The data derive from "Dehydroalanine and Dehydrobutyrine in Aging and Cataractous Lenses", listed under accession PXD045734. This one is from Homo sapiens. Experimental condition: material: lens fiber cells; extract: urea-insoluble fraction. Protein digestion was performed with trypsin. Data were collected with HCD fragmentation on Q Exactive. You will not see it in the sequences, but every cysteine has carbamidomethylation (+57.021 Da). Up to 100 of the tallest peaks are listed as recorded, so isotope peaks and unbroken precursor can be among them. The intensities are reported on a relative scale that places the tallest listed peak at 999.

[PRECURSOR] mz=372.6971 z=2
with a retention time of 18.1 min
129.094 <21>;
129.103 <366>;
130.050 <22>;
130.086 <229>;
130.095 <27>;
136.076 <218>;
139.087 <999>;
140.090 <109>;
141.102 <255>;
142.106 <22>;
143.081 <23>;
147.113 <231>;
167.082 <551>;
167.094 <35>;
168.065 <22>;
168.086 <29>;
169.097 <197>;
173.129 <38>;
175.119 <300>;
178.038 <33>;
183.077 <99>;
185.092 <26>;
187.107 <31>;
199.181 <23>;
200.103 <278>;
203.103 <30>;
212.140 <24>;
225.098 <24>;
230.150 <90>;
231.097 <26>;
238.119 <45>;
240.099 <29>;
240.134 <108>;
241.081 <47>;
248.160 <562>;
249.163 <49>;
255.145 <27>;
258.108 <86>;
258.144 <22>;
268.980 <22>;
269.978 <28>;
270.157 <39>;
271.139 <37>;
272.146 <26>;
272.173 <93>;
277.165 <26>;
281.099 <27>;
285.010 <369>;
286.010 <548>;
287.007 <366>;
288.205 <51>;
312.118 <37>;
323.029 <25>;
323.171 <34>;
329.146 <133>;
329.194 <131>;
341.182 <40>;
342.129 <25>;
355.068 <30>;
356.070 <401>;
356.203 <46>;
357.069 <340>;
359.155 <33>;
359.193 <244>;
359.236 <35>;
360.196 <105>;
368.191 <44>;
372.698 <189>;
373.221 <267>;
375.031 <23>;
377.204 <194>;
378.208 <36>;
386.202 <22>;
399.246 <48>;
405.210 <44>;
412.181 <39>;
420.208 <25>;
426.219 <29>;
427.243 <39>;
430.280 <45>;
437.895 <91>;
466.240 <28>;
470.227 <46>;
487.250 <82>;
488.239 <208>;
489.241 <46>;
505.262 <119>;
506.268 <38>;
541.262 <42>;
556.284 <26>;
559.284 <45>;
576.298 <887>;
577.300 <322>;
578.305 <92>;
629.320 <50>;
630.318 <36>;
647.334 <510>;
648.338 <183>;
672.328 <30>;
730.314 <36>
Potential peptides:
  PAAQETK (near certain, 99%)
Modifications: none
Molecular formula: C31H53N9O12
Calculated mass: 743.3814 Da
Intensity explained: 45%
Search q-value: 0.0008
Taxon: Homo sapiens
Measured neutral mass: 743.380 Da
Peptide ends: one end was not made by the enzyme
Order not fixed by the main ion series: none
Fragment matches: 129.10 -> y(1)-H2O+; 130.09 -> y(1)-NH3+; 141.10 -> a(2)+; 142.11 -> a(2)+ M+1; 147.11 -> y(1)+; 169.10 -> b(2)+; 212.14 -> a(3)+; 230.15 -> y(2)-H2O+; 240.13 -> b(3)+; 248.16 -> y(2)+; 249.16 -> y(2)+ M+1; 271.14 -> internal AAQ; 329.15 -> internal AQE; 359.16 -> internal QET; 359.19 -> y(3)-H2O+; 360.20 -> y(3)-H2O+ M+1; 368.19 -> b(4)+; 372.70 -> p++; 377.20 -> y(3)+; 378.21 -> y(3)+ M+1; 487.25 -> y(4)-H2O+; 488.24 -> y(4)-NH3+; 489.24 -> y(4)-NH3+ M+1; 505.26 -> y(4)+; 506.27 -> y(4)+ M+1; 576.30 -> y(5)+; 577.30 -> y(5)+ M+1; 578.31 -> y(5)+ M+2; 629.32 -> y(6)-H2O+; 630.32 -> y(6)-H2O+ M+1; 647.33 -> y(6)+; 648.34 -> y(6)+ M+1